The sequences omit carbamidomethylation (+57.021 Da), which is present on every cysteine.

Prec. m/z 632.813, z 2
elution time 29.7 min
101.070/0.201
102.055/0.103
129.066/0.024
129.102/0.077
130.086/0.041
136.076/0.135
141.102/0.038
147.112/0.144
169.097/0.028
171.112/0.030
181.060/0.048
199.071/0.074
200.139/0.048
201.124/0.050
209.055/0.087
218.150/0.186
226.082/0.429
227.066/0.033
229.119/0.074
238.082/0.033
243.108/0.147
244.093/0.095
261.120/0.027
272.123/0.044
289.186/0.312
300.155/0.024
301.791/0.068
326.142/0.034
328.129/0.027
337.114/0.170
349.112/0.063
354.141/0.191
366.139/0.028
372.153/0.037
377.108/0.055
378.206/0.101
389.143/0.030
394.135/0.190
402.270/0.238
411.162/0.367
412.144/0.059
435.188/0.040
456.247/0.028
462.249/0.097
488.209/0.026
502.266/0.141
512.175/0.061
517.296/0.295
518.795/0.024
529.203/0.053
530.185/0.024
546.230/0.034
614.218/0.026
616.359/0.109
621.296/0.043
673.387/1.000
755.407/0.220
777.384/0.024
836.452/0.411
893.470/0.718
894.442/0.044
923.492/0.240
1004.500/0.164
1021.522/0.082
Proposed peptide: ENQGYGVDIAAK
Confidence: 99%
Elemental formula: C54H85N15O20
Theoretical neutral mass: 1263.6095 Da
Matched intensity: 74%
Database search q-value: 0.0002
From protein: NmrA-like domain-containing protein (SMACR_05656, A0A8S8ZG92)
Taxon: Sordaria macrospora
Neutral mass: 1263.611 Da
Peptide ends: one end was not made by the enzyme
Order not fixed by the main ion series: E1-N2
Assigned peaks: 101.070 (imm Q) | 102.055 (a1) | 129.102 (y1-H2O) | 130.086 (y1-NH3) | 136.076 (imm Y) | 147.112 (y1) | 200.139 (y2-H2O) | 201.124 (y2-NH3) | 218.150 (y2) | 226.082 (b2-H2O) | 227.066 (b2-NH3) | 229.119 (int DI) | 243.108 (int NQ) | 244.093 (b2) | 272.123 (int GVD) | 289.186 (y3) | 300.155 (int DIA) | 354.141 (b3-H2O) | 372.153 (b3) | 402.270 (y4) | 411.162 (b4-H2O) | 412.144 (b4-NH3) | 435.188 (int YGVD) | 502.266 (y10-H2O(2+)) | 517.296 (y5) | 616.359 (y6) | 673.387 (y7) | 836.452 (y8) | 893.470 (y9) | 1004.500 (y10-NH3) | 1021.522 (y10)

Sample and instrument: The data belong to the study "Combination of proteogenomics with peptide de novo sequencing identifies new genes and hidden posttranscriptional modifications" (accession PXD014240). Derived from Sordaria macrospora. Recorded for this sample: strain: R19027 (wild type); genotype: wild type; genome: PRJNA391581; material: mycelium; time: 7 days; medium: BMM liquid medium; method: trypsin digestion, pH 8. Proteolysis: trypsin.